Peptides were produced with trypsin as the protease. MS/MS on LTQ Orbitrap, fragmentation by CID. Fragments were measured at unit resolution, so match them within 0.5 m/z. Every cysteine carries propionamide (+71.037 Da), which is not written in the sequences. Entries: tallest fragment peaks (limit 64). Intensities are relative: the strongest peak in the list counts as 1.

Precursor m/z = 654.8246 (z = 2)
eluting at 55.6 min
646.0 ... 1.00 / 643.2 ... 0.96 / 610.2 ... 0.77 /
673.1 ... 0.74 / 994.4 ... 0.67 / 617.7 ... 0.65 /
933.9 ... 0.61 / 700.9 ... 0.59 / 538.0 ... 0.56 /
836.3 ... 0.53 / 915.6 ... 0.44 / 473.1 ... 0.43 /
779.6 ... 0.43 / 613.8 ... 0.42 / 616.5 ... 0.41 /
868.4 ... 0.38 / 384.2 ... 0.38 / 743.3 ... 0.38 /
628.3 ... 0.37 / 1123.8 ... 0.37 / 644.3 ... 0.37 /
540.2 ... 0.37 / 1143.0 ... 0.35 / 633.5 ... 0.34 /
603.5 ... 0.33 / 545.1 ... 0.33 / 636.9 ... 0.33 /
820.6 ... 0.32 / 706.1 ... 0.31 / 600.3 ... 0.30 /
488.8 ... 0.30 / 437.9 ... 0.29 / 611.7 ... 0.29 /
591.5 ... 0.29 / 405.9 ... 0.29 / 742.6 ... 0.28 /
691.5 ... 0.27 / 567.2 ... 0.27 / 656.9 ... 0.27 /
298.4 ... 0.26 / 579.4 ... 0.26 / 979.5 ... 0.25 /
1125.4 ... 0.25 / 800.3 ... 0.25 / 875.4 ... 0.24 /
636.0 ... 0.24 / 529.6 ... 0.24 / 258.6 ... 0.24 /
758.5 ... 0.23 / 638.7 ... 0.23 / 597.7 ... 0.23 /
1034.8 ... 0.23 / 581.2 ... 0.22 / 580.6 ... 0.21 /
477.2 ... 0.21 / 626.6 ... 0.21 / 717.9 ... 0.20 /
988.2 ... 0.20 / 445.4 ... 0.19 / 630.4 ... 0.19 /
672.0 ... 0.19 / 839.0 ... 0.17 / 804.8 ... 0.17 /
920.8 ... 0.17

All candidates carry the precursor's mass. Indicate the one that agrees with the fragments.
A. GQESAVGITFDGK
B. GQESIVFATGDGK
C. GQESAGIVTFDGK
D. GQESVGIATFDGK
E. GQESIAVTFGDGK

C - GQESAGIVTFDGK. Compare the matched b and y ions: 7 for A, 6 for B, 9 for C, 6 for D and 4 for E.

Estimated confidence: 98%
Marked peaks:
473.1	b5
567.2	y5
643.2	b7
644.3	b7 13C
646.0	p-H2O^2+
779.6	y7
836.3	y8
994.4	y10
1123.8	y11